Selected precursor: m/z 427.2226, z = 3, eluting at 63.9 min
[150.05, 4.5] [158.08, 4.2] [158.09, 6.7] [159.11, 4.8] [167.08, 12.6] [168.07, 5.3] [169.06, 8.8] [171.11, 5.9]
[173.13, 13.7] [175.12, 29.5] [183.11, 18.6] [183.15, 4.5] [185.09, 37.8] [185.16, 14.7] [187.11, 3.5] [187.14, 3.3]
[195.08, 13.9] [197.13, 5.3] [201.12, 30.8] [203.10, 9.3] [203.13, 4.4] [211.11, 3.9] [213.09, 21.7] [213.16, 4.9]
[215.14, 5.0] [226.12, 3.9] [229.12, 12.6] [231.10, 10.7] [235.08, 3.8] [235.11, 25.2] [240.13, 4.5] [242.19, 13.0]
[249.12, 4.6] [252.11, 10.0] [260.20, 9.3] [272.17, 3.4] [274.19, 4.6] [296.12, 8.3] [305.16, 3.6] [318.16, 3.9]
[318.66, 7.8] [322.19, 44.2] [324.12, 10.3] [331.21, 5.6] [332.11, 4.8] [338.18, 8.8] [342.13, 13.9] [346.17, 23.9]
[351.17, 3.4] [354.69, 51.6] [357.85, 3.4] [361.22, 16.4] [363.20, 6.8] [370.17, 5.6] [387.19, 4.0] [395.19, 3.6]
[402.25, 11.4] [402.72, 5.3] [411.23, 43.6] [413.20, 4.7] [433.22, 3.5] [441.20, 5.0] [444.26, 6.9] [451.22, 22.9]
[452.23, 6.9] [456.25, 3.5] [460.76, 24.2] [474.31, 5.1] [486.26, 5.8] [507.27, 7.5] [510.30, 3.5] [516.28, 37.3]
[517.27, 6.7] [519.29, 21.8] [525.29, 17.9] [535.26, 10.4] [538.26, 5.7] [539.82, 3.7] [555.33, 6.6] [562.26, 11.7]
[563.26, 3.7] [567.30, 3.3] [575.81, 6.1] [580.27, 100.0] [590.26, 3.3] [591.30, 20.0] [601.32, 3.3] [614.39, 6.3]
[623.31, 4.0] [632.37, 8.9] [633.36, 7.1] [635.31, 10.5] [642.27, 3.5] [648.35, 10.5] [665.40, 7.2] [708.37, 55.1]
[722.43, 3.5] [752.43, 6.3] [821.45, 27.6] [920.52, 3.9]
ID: ETEVLKEEFR
Match confidence: 0.99
Mods: none
Formula: C56H90N14O20
Calculated monoisotopic mass: 1278.6456 Da
Matched intensity: 54%
Taxon: Aquifex aeolicus
Observed mass: 1278.646 Da
Residues the ladder does not order: none
Labelled peaks: 158.09 is y1-NH3 | 175.12 is y1 | 185.16 is internal VL-CO | 201.12 is internal EV-CO | 203.10 is a2 | 211.11 is internal EV-H2O | 213.09 is b2-H2O | 213.16 is internal VL | 226.12 is y3++ | 229.12 is internal EV | 231.10 is b2 | 242.19 is internal LK | 305.16 is y2-NH3 | 322.19 is y2 | 342.13 is b3-H2O | 346.17 is y5-NH3++ | 354.69 is y5++ | 387.19 is internal KEE | 411.23 is y6++ | 433.22 is y3-H2O | 441.20 is b4-H2O | 460.76 is y7++ | 516.28 is y8-H2O++ | 525.29 is y8++ | 562.26 is y4-H2O | 567.30 is y9-NH3++ | 575.81 is y9++ | 580.27 is y4 | 708.37 is y5 | 821.45 is y6 | 920.52 is y7

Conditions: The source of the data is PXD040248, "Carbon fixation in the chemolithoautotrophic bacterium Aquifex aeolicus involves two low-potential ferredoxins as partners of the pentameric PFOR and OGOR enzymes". Sample species: Aquifex aeolicus. Digestion was done with trypsin. Spectra were recorded on Q Exactive using HCD fragmentation.